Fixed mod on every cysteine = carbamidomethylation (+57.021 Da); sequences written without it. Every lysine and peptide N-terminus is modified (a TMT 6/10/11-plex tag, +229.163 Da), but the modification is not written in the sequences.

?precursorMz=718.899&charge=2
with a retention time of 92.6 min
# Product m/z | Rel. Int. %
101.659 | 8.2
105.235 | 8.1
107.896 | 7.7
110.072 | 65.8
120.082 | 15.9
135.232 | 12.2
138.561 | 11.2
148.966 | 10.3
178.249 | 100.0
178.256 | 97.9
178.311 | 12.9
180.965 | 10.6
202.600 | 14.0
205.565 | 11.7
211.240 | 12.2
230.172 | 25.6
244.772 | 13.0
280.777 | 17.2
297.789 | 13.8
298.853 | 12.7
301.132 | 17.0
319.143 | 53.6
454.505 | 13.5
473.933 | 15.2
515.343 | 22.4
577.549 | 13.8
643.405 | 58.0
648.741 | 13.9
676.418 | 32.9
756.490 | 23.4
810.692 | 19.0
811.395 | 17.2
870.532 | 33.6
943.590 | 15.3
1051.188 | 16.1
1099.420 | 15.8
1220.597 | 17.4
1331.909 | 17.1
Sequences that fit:
1) ITAQLNTFHY (confidence 99%)
Modifications: only the fixed ones
Molecular formula: C64[13C]4H102N15[15N]O18
Theoretical neutral mass: 1435.7663 Da
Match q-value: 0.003
Protein: Extracellular solute-binding protein family 3 (Dhaf_2296, B8FT93)
Position in protein: 164-173
Organism: Desulfitobacterium hafniense
Neutral mass: 1435.783 Da
Order not fixed by the main ion series: I1-A3, T7-F8, H9-Y10
Fragment assignments:
110.072  imm. H
120.082  imm. F
230.172  whole tag
301.132  y2-18
319.143  y2
515.343  b3
643.405  b4
756.490  b5
870.532  b6

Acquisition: The material is from Desulfitobacterium hafniense DCB-2. Sample details: strain: DCB-2; material: cells; extract: OFF-Gel peptide fraction; fraction: 10. Digest: trypsin. Fragmentation by HCD; spectra measured on Orbitrap Fusion Lumos.